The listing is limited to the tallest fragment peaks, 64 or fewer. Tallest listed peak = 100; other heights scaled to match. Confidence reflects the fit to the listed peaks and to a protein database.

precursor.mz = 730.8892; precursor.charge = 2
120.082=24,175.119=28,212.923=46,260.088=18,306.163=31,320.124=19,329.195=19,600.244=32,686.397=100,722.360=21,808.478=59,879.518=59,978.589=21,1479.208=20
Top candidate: GDFYVAHLTKPGR (prob. 0.99)
PTMs: none | Explained intensity: 46% | Bonds covered: 6 of 12 | From protein: Glycine--tRNA ligase beta subunit (glyS, Q57EW1) | Residues: 106-118 | Species: Brucella abortus | Neutral mass: 1459.764 Da | Order not shown by the fragments: G1-F3, H7-K10, P11-G12
Fragment matches:
imm(F) 120.082
y1 175.119
b3 320.124
y3 329.195
y7 808.478
y8 879.518
y9 978.589

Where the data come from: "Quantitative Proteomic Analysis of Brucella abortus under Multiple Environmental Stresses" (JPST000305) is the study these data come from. Derived from Brucella abortus. Protein cleavage by trypsin. For these measurements the instrument was Q Exactive.